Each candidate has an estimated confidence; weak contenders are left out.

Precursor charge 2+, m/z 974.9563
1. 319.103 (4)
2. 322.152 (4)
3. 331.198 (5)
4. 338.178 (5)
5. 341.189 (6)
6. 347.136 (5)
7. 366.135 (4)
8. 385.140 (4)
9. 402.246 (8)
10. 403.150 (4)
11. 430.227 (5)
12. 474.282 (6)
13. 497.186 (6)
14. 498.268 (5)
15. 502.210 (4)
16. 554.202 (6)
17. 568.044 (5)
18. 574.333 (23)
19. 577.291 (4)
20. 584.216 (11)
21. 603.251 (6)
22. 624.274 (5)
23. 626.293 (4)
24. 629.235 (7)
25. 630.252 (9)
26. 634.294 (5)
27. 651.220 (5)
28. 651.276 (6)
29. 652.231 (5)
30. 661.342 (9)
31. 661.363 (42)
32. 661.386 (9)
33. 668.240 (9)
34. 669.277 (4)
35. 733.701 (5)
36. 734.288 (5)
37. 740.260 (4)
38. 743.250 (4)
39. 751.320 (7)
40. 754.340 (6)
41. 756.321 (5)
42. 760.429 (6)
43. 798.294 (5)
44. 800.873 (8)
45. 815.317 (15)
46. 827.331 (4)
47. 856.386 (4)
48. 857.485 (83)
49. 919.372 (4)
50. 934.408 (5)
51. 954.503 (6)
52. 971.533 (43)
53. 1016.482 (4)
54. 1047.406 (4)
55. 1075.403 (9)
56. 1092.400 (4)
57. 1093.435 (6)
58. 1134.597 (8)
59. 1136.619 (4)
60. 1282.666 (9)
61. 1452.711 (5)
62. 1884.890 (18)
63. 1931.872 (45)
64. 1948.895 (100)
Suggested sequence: WYM(+15.99)GNFYNPVSTAINR
How sure: very strong, 99%
Modifications: oxidation on M3
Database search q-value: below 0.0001
Protein: Dolichyl-diphosphooligosaccharide--protein glycosyltransferase subunit 1 (ost1, Q10176)
Location: 255-270
Precursor neutral mass: 1947.898 Da
Order taken from the database: W1-M3, T12-A13, I14-R16
What each peak is: 322.152 -> a2, 402.246 -> y3, 497.186 -> b3, 554.202 -> b4, 574.333 -> y5, 651.220 -> b5-NH3, 661.363 -> y6, 668.240 -> b5, 751.320 -> b6-CH4SO, 760.429 -> y7, 798.294 -> b6-NH3, 815.317 -> b6, 857.485 -> y8, 954.503 -> y9-NH3, 971.533 -> y9, 1075.403 -> b8-NH3, 1134.597 -> y10, 1452.711 -> y13, 1948.895 -> p

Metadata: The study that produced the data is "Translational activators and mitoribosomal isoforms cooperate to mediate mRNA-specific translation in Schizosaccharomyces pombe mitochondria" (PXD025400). Organism: Schizosaccharomyces pombe 927. Recorded for this sample: material: mitochondria; extract: anti-cMyc immunoprecipitate. The proteins were cleaved with trypsin. Acquisition instrument: timsTOF Pro.